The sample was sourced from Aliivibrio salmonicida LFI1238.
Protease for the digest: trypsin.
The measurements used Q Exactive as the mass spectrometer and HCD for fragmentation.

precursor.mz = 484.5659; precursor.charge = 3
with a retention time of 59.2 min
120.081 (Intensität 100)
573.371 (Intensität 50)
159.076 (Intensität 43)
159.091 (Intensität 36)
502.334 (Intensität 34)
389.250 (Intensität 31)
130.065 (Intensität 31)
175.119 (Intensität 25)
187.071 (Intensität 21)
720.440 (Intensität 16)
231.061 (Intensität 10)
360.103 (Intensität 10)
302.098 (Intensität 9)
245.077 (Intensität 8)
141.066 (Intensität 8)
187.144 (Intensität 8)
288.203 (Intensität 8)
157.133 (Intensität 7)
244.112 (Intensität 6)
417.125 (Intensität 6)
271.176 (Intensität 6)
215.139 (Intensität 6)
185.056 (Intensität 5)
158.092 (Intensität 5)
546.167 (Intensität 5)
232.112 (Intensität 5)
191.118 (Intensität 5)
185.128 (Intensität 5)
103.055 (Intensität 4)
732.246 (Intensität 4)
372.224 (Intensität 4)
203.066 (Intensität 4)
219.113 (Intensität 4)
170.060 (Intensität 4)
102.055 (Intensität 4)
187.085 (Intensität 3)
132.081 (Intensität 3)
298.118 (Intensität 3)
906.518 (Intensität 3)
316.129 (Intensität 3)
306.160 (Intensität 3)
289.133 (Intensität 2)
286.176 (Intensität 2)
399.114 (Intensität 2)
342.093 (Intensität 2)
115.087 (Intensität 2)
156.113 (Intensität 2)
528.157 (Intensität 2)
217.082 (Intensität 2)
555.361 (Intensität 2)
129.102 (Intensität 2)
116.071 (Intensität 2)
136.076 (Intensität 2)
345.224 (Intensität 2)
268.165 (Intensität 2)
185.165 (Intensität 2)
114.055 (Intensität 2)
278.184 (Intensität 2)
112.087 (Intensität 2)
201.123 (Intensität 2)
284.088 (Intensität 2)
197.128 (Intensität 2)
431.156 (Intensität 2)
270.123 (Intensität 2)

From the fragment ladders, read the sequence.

The neutral mass is 1450.676 Da for the 3+ precursor at m/z 484.5659.

Beginning at water plus a proton (19.018), read the y ions from the C-terminus:
y1 175.119: +156.101 = R
y2 288.203: +113.084 = L/I
y3 389.250: +101.047 = T
y4 502.334: +113.084 = L/I
y5 573.371: +71.037 = A
y6 720.440: +147.069 = F
y7 906.518: +186.078 = W
Remainder from the last y ion to MH+: 545.17 = residues left unassigned

b series, N-terminal residue first, counted from a proton (1.007):
b? 187.071: +186.064 = a mass that would fit W, or A + D, or E + G
b? 302.098: +115.027 = D
b? 417.125: +115.027 = D
b? 546.167: +129.042 = E
b? 732.246: +186.079 = W

The steps fix {186.064}DDEWFALTLR, where a mass stands for residues that they leave open. L stands for leucine or isoleucine, which have the same mass.

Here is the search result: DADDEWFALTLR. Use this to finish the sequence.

Gap 186.064 -> DA (186.064)
Calculated mass 1450.673 Da; observed 1450.676 Da.

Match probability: 99%
Marked peaks:
imm(F): 120.081
y5: 573.371
a2: 159.076
imm(W): 159.091
y4: 502.334
y3: 389.250
y1: 175.119
b2: 187.071
y6: 720.440
int DD: 231.061
int DDE: 360.103
b3: 302.098
int DE: 245.077
int LT-CO: 187.144
y2: 288.203
int AL-CO: 157.133
b4: 417.125
y2-NH3: 271.176
int LT: 215.139
y1-NH3: 158.092
b5: 546.167
int FA-CO: 191.118
int AL: 185.128
b6: 732.246
y3-NH3: 372.224
int DD-CO: 203.066
int FA: 219.113
imm(E): 102.055
int EW-H2O: 298.118
y7: 906.518
int EW: 316.129
int ALT: 286.176
b4-H2O: 399.114
int DDE-H2O: 342.093
b5-H2O: 528.157
int DE-CO: 217.082
y5-H2O: 555.361
int ALT-H2O: 268.165
y5-H2O^2+: 278.184
imm(R-NH3): 112.087
b3-H2O: 284.088
int LT-H2O: 197.128
int DEW: 431.156